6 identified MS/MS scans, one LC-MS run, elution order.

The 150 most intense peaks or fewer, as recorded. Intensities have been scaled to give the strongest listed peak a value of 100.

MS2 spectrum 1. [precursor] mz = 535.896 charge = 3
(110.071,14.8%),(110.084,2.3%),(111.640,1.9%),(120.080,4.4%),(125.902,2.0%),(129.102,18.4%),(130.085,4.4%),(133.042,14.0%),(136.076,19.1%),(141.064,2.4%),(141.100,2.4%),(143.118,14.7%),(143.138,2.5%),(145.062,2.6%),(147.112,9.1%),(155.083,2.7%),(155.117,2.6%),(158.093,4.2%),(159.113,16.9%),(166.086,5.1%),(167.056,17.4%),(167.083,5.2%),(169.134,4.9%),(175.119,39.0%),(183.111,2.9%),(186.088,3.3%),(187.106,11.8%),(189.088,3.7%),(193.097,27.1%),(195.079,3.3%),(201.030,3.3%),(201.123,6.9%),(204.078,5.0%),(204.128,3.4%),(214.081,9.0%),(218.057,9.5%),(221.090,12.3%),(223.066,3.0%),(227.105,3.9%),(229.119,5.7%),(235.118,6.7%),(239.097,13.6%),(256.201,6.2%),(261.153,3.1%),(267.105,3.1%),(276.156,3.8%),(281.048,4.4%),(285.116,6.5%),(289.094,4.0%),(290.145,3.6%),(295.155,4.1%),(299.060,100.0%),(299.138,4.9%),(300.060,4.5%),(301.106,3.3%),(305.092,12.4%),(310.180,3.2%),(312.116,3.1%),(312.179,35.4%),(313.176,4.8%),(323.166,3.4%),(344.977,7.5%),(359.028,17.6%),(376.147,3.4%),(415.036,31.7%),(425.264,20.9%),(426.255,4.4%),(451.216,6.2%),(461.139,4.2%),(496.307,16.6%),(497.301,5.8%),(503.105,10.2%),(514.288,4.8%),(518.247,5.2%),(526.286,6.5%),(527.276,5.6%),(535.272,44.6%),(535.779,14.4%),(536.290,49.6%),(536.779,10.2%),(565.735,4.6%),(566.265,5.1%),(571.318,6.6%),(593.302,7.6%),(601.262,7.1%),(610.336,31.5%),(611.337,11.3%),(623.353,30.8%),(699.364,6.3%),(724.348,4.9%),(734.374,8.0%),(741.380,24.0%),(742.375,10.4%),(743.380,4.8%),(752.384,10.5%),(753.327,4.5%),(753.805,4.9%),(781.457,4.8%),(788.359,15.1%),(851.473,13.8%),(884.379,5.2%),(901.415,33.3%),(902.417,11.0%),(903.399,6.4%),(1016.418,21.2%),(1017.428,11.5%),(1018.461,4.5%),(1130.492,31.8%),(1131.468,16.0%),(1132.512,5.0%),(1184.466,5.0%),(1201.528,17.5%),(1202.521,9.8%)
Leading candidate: VSGC(+57.02)ANDC(+57.02)MNAIHR with an M+1 precursor (firm)
Fragment matches: 175.119 (y1) | 312.179 (y2) | 901.415 (y7) | 1130.492 (y9) | 610.336 (y5) | 741.380 (y6) | 425.264 (y3) | 1201.528 (y10) | 159.113 (a2) | 496.307 (y4) | 110.071 (imm H) | 133.042 (imm C(cam)) | 305.092 (SGC(+57.02) internal) | 187.106 (b2) | 611.337 (y5+i) | 902.417 (y7+i) | 1202.521 (y10+i) | 601.262 (y10^2) | 451.216 (y7^2) | 884.379 (y7-NH3) | 724.348 (y6-NH3) | 565.735 (y9^2) | 158.093 (y1-NH3) | 295.155 (y2-NH3)

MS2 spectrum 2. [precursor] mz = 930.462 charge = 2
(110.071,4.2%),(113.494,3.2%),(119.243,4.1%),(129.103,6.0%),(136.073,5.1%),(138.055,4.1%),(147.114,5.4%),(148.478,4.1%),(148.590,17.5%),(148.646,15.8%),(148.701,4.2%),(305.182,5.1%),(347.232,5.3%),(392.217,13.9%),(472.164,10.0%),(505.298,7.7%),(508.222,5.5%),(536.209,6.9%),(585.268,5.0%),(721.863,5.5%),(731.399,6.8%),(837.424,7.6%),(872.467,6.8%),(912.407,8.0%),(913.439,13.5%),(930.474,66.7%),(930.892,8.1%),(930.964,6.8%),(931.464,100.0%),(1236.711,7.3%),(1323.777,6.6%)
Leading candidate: DAPDHSKEDFVLLSGTK with an M+1 precursor (good)
Fragment matches: 392.217 (y4) | 505.298 (y5) | 1236.711 (y11) | 536.209 (b5) | 872.467 (y16^2) | 129.103 (y1-H2O) | 147.114 (y1) | 305.182 (y3) | 110.071 (imm H)

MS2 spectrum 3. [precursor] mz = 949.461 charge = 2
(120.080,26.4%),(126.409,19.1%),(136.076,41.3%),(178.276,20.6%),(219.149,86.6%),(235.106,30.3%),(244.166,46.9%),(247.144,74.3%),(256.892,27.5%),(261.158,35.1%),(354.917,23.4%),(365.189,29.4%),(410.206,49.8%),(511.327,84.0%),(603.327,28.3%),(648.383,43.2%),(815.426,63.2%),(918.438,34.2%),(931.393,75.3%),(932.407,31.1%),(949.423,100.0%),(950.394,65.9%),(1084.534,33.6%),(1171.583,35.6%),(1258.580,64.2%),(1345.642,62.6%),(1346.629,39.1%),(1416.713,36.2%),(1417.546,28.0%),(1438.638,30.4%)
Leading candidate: FVYAASSSTYGDHPGLPK with an M+1 precursor (good)
Fragment matches: 219.149 (a2) | 511.327 (y5) | 247.144 (b2) | 1345.642 (y13) | 410.206 (b3) | 244.166 (y2) | 648.383 (y6) | 136.076 (imm Y) | 1171.583 (y11) | 1084.534 (y10) | 235.106 (YA internal) | 120.080 (imm F)

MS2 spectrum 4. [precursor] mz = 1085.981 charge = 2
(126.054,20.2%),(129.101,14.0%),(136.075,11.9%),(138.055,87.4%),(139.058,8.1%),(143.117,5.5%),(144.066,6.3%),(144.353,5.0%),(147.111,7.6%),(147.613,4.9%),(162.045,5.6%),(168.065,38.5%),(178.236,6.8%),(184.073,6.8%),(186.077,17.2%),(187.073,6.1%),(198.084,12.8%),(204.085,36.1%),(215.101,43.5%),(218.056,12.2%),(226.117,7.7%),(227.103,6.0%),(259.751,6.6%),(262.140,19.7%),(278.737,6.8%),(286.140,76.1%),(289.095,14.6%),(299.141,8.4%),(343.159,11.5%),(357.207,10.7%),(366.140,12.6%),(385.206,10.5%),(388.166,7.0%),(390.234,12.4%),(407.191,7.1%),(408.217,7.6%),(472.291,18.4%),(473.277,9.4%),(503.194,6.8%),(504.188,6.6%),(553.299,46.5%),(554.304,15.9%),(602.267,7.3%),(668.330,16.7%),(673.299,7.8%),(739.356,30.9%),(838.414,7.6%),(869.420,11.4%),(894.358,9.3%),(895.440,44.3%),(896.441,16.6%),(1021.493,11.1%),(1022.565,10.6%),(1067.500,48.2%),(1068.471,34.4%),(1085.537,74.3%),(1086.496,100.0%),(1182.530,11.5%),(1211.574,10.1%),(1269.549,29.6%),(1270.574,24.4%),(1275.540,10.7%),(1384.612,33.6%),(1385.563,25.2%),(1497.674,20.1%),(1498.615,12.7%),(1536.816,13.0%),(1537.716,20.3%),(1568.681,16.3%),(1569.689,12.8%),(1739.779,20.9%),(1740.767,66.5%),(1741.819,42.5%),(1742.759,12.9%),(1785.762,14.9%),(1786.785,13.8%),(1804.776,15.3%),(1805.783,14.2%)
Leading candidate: VDAVGC(+57.02)ALDSDGDGVADYKDK with an M+1 precursor (firm)
Fragment matches: 286.140 (b3) | 1067.500 (y10) | 553.299 (y4) | 895.440 (y8) | 215.101 (b2) | 1384.612 (y13) | 739.356 (y6) | 1269.549 (y12) | 1497.674 (y14) | 262.140 (y2) | 668.330 (y5) | 896.441 (y8+i) | 1568.681 (y15) | 554.304 (y4+i) | 1785.762 (y17) | 289.095 (GC(+57.02)A internal) | 129.101 (y1-H2O) | 1569.689 (y15+i) | 390.234 (y3) | 136.075 (imm Y) | 1182.530 (y11) | 343.159 (DAVG internal) | 1275.540 (b13) | 385.206 (b4) | 673.299 (b7) | 147.111 (y1) | 602.267 (b6) | 407.191 (DYK internal) | 388.166 (AVGC(+57.02) internal) | 187.073 (DA internal)

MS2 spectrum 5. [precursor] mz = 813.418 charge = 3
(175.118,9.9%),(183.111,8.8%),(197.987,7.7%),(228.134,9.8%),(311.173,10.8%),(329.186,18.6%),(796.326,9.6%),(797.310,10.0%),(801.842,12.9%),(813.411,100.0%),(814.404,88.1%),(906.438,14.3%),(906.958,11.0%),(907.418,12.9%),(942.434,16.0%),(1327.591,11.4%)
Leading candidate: INTLLAPLHHQETAYC(+57.02)VTAER with an M+1 precursor (good)
Fragment matches: 329.186 (b3) | 906.438 (y15^2) | 1327.591 (y11) | 311.173 (b3-H2O) | 175.118 (y1) | 228.134 (b2)

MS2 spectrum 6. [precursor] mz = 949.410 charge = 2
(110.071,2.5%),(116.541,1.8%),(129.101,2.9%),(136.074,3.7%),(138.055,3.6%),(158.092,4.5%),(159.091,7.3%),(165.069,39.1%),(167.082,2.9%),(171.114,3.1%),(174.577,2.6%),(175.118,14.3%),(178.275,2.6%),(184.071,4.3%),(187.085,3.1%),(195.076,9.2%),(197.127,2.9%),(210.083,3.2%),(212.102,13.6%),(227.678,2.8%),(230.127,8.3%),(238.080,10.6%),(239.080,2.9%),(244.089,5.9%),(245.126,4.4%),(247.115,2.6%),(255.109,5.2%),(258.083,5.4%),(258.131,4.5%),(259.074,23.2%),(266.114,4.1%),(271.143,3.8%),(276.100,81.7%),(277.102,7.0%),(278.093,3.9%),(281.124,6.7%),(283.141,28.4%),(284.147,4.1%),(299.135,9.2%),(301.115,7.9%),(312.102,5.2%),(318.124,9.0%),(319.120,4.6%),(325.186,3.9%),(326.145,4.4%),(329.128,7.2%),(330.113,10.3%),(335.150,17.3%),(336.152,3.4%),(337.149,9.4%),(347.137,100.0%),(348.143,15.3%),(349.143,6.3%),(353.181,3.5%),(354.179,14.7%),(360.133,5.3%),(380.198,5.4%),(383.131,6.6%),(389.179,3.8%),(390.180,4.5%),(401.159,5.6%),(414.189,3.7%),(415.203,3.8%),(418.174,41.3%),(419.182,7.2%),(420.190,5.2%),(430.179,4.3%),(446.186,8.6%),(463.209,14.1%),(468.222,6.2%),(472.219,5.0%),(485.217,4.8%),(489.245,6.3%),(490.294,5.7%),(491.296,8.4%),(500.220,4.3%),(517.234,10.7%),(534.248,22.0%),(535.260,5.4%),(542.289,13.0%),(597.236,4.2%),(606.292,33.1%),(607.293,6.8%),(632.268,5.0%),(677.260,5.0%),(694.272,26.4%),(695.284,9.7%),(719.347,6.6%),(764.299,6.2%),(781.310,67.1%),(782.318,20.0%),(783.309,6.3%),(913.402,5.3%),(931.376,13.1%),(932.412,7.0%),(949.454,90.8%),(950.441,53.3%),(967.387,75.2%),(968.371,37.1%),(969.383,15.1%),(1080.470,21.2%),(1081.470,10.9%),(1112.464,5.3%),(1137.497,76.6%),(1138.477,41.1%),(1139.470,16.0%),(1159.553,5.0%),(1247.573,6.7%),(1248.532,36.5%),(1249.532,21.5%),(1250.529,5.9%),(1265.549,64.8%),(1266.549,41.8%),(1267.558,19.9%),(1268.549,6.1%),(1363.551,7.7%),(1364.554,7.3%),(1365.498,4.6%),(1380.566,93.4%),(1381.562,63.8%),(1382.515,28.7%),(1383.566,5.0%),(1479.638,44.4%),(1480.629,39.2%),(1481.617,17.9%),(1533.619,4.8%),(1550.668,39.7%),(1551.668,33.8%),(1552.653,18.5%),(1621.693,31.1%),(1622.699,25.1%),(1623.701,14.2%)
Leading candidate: M(+15.99)QAAVDQGLWSC(+57.02)AQC(+57.02)R with an M+1 precursor (firm)
Fragment matches: 347.137 (b3) | 1380.566 (y11) | 276.100 (b2) | 1137.497 (y9) | 967.387 (y7) | 781.310 (y6) | 1265.549 (y10) | 1381.562 (y11+i) | 1479.638 (y12) | 1266.549 (y10+i) | 418.174 (b4) | 1550.668 (y13) | 1480.629 (y12+i) | 1248.532 (y10-NH3) | 1551.668 (y13+i) | 1621.693 (y14) | 283.141 (b3-CH4SO) | 694.272 (y5) | 1622.699 (y14+i) | 259.074 (b2-NH3) | 534.248 (y4) | 1249.532 (y10-NH3+i) | 1080.470 (y8) | 782.318 (y6+i) | 1267.558 (y10+2i) | 335.150 (y2) | 348.143 (b3+i) | 354.179 (b4-CH4SO) | 175.118 (y1) | 1623.701 (y14+2i) | 463.209 (y3) | 212.102 (b2-CH4SO) | 1081.470 (y8+i) | 517.234 (b5) | 330.113 (b3-NH3) | 318.124 (y2-NH3) | 446.186 (y3-NH3) | 301.115 (DQG internal) | 1363.551 (b12) | 159.091 (imm W) | 1364.554 (b12+i) | 329.128 (b3-H2O) | 419.182 (b4+i) | 277.102 (b2+i) | 489.245 (a5) | 349.143 (b3+2i) | 1250.529 (y10-NH3+2i) | 913.402 (b9-NH3) | 360.133 (C(+57.02)AQ internal) | 677.260 (y5-NH3) | 632.268 (b6) | 158.092 (y1-NH3) | 390.180 (a4) | 500.220 (b5-NH3) | 284.147 (b3-CH4SO+i) | 336.152 (y2+i) | 171.114 (AV internal)

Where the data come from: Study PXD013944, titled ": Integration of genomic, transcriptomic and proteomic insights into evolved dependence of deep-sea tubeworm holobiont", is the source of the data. Conditions of this sample: organism: Paraescarpia echinospica with endosymbiont; material: trophosome; setting: deep-sea cold seep. Digested with trypsin. Instrument: LTQ Orbitrap.